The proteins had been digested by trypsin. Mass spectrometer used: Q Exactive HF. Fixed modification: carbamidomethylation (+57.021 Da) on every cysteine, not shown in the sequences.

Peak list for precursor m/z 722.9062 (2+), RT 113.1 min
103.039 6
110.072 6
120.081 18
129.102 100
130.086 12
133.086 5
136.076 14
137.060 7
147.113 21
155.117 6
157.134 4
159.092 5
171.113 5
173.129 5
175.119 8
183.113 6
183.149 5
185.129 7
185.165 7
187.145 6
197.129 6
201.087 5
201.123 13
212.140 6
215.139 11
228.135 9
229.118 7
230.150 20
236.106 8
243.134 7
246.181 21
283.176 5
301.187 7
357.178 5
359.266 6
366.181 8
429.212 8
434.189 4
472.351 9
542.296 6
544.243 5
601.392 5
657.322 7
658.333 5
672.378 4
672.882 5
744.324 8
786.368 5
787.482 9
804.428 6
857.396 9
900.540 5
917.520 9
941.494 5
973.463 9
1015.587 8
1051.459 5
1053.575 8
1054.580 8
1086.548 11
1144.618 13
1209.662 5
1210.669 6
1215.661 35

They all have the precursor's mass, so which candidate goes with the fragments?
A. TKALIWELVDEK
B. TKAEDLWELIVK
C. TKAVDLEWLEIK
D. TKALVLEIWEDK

B, that is, TKAEDLWELIVK. Matches among the b and y ions: 6 for A, 15 for B, 6 for C and 6 for D.

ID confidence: very high, 99%
Explained peaks: 129.102 is y1-H2O, 130.086 is y1-NH3, 147.113 is y1, 159.092 is immonium W, 212.140 is b2-H2O, 230.150 is b2, 246.181 is y2, 283.176 is b3-H2O, 301.187 is b3, 359.266 is y3, 429.212 is LWE internal, 472.351 is y4, 542.296 is LWEL internal, 544.243 is EDLW internal, 601.392 is y5, 658.333 is b6, 672.378 is y11 2+, 672.882 is y11 2+ isotope, 787.482 is y6, 973.463 is b8, 1015.587 is y8, 1086.548 is b9, 1144.618 is y9, 1215.661 is y10